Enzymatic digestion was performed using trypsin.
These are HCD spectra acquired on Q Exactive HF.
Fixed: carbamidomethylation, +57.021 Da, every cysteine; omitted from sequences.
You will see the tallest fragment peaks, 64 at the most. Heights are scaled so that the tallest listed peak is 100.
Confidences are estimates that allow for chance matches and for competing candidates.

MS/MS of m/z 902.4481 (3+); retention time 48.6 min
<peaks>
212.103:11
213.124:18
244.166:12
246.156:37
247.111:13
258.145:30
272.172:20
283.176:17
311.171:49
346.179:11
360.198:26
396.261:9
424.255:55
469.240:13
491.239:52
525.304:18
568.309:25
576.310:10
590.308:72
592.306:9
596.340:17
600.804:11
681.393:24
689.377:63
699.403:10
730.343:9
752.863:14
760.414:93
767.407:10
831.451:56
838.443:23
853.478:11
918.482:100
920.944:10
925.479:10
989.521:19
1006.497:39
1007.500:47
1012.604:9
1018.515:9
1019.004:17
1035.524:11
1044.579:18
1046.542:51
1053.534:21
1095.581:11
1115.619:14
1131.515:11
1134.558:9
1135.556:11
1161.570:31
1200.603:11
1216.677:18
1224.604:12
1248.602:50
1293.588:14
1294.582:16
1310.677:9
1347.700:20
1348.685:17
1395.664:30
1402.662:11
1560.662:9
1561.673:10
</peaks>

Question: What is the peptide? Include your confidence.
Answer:
1. SAVPGGVITAGNASQFSDGASAAVVMNAR, 0.99

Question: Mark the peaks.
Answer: PGG internal at 212.103, y_2 at 246.156, b_3 at 258.145, VPGG internal at 311.171, y_3 at 360.198, PGGVI internal at 424.255, b_6 at 469.240, y_4 at 491.239, PGGVIT internal at 525.304, b_7 at 568.309, y_5 at 590.308, b_8 at 681.393, y_6 at 689.377, y_7 at 760.414, y_8 at 831.451, b_10 at 853.478, y_9 at 918.482, y_10 at 989.521, y_11 at 1046.542, b_13 at 1095.581, y_12 at 1161.570, y_26++ at 1224.604, y_13 at 1248.602, b_15 at 1310.677, y_14 at 1395.664